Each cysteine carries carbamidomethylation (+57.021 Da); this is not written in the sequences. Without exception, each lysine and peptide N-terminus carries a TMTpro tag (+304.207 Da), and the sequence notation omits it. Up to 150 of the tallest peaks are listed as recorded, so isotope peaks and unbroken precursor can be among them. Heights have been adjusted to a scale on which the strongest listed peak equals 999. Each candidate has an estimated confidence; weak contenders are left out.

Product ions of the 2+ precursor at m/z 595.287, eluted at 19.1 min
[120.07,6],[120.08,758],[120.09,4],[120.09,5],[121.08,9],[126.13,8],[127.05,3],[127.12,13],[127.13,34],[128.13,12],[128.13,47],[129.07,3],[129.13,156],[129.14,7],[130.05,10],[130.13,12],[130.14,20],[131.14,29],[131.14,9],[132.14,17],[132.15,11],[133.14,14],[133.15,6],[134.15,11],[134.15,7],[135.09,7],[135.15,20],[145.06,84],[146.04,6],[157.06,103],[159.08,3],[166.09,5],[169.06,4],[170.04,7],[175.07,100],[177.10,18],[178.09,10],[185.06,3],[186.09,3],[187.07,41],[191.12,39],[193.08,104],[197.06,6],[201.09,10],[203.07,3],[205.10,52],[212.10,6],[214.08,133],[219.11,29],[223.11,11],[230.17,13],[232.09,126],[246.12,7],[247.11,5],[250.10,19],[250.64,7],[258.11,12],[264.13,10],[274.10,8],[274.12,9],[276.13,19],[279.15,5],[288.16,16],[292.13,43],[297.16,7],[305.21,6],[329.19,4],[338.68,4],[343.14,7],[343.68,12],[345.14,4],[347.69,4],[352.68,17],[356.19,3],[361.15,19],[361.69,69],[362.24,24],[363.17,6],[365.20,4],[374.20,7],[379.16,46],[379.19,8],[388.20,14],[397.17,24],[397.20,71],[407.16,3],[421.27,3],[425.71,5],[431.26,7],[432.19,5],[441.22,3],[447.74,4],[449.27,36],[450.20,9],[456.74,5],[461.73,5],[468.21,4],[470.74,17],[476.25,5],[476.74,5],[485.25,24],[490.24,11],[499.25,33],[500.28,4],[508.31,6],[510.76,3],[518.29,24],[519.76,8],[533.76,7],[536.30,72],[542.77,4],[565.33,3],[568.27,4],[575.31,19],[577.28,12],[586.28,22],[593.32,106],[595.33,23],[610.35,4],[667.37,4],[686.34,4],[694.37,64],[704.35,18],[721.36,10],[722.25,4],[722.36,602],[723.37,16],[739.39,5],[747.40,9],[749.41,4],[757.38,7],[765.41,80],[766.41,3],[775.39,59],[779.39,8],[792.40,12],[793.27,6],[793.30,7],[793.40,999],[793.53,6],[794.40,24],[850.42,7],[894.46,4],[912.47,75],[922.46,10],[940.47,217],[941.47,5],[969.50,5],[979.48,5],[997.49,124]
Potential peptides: {"GSSGEAFGSS": 0.99}
Matched intensity: 83%; Cleavages seen: 8 of 9; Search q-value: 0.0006; From protein: Keratin, type II cytoskeletal 2 epidermal (KRT2, P35908); Organism: Homo sapiens; Termini: one end was not made by the enzyme; Residues the ladder does not order: none
Peak labels: 193.08: y2, 250.10: y3, 397.17: y4, 468.21: y5, 362.24: b1, 449.27: b2, 536.30: b3, 593.32: b4, 722.36: b5, 793.40: b6, 940.47: b7, 997.49: b8, 175.07: y2-H2O, 232.09: y3-H2O, 379.16: y4-H2O, 450.20: y5-H2O, 431.26: b2-H2O, 518.29: b3-H2O, 575.31: b4-H2O, 704.35: b5-H2O, 775.39: b6-H2O, 922.46: b7-H2O, 979.48: b8-H2O, 421.27: a2, 508.31: a3, 565.33: a4, 694.37: a5, 765.41: a6, 912.47: a7, 969.50: a8, 586.28: prec-H2O++, 127.05: internal-SG-H2O, 145.06: internal-SG, 159.08: internal-GE-CO, 169.06: internal-GE-H2O, 177.10: internal-FG-CO, 187.07: internal-GE, 191.12: internal-AF-CO, 201.09: internal-EA, 205.10: internal-FG, 219.11: internal-AF, 258.11: internal-GEA, 274.10: internal-SGE, 274.12: internal-FGS-H2O, 276.13: internal-AFG, 292.13: internal-FGS, 345.14: internal-SGEA, 363.17: internal-AFGS, 120.08: imm(F), 305.21: cleaved tag, 126.13: reporter ion, 127.12: reporter ion, 127.13: reporter ion, 128.13: reporter ion, 128.13: reporter ion, 129.13: reporter ion, 129.14: reporter ion, 130.13: reporter ion, 130.14: reporter ion, 131.14: reporter ion, 131.14: reporter ion, 132.14: reporter ion, 132.15: reporter ion, 133.14: reporter ion, 133.15: reporter ion, 134.15: reporter ion, 134.15: reporter ion, 135.15: reporter ion, 121.08: imm(F) isotope, 723.37: b5 isotope, 766.41: a6 isotope, 794.40: b6 isotope, 941.47: b7 isotope

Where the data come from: Sample origin: Mus musculus. Enzyme used for proteolysis: trypsin. Method used for fragmentation: HCD.